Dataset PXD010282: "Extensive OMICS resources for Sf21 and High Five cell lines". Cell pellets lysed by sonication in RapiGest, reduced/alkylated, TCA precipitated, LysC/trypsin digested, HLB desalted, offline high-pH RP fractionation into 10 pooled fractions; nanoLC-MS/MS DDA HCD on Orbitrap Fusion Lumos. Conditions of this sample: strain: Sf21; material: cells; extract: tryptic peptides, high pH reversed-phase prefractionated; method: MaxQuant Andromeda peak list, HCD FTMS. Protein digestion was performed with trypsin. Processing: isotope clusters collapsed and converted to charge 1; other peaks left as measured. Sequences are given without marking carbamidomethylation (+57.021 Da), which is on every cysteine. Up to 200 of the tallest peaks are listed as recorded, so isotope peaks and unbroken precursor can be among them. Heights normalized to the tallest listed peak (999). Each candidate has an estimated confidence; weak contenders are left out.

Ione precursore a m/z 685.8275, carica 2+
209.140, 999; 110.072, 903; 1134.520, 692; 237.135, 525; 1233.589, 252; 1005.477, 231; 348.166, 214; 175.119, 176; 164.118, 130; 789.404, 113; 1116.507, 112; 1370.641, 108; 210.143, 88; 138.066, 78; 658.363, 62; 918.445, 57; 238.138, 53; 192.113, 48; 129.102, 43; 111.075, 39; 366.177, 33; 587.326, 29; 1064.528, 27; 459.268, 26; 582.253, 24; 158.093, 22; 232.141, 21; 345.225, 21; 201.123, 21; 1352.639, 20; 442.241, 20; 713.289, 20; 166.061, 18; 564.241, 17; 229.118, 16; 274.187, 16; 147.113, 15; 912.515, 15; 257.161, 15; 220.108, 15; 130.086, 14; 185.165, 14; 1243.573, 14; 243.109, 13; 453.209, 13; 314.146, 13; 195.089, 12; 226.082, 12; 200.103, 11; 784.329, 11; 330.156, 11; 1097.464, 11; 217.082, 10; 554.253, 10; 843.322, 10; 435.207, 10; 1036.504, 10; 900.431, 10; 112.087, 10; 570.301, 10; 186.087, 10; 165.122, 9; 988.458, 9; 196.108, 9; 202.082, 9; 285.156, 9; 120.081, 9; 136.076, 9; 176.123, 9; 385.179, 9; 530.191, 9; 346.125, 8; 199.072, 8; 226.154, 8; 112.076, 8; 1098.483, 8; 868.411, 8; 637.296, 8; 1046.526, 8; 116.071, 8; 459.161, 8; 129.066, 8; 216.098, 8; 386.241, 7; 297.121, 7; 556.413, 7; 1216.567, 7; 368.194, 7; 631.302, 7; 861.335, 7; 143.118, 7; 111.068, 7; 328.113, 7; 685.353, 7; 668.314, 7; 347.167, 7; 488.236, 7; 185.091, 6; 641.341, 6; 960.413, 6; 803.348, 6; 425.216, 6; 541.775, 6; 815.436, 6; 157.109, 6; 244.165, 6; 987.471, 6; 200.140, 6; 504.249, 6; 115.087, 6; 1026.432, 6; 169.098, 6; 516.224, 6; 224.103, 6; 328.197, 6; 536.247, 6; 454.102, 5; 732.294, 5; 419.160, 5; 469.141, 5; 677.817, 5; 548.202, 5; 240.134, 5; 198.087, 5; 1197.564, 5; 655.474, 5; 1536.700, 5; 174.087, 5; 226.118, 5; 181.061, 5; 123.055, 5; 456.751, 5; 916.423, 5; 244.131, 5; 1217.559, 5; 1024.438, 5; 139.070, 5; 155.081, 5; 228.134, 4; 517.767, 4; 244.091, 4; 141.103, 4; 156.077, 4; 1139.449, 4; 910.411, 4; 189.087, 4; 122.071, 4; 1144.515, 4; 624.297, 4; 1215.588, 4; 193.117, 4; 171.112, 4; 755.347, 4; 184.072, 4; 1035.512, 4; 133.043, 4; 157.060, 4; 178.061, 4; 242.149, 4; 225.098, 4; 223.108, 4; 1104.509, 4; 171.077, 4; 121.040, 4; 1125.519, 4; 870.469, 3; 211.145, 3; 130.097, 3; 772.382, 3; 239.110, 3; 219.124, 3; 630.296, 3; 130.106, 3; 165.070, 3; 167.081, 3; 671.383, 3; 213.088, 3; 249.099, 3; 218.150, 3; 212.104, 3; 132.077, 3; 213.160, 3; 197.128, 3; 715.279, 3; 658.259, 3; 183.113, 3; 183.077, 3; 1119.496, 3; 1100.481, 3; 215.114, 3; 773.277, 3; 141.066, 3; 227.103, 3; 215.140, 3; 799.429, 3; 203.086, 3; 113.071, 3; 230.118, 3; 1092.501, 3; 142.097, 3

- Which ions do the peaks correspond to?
    175.119 y1+
  274.187 y2+
  345.225 y3+
  459.268 y4+
  587.326 y5+
  658.363 y6+
  789.404 y7+
  918.445 y8+
  1005.477 y9+
  1134.520 y10+
  1233.589 y11+
  237.135 b2+
  366.177 b3+
  453.209 b4+
  582.253 b5+
  713.289 b6+
  784.329 b7+
  1026.432 b9+
  1097.464 b10+
  157.109 y1-H2O+
  158.093 y1-NH3+
  257.161 y2-NH3+
  328.197 y3-NH3+
  442.241 y4-NH3+
  570.301 y5-NH3+
  641.341 y6-NH3+
  772.382 y7-NH3+
  900.431 y8-H2O+
  987.471 y9-H2O+
  988.458 y9-NH3+
  1116.507 y10-H2O+
  1215.588 y11-H2O+
  1216.567 y11-NH3+
  219.124 b2-H2O+
  348.166 b3-H2O+
  564.241 b5-H2O+
  209.140 a2+
  425.216 a4+
  554.253 a5+
  1370.641 precursor+
  143.118 internal AV-CO
  171.112 internal AV
  186.087 internal NA
  189.087 internal ES-CO
  199.072 internal ES-H2O
  200.103 internal AQ
  201.123 internal VE-CO
  203.086 internal MA
  215.114 internal QN-CO
  217.082 internal ES
  229.118 internal VE
  243.109 internal QN
  285.156 internal NAV
  314.146 internal AQN
  328.113 internal ESE-H2O
  346.125 internal ESE
  419.160 internal SEMA
  110.072 immonium H
  112.087 immonium R-NH3
  111.075 immonium H M+1
  176.123 y1+ M+1
  210.143 a2+ M+1
  211.145 a2+ M+2
  238.138 b2+ M+1

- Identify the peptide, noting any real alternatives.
  HVESEMAQNAVR
ID confidence: 0.99

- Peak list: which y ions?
  y1, y2, y3, y4, y5, y6, y7, y8, y9, y10 and y11.

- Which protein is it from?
  Armadillo segment polarity protein (SFRICE_013702, A0A2H1WLR9, Spodoptera frugiperda), residues 484 to 495; the same sequence is also encoded elsewhere (other genes: 1).

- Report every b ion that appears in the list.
  b2, b3, b4, b5, b6, b7, b9 and b10.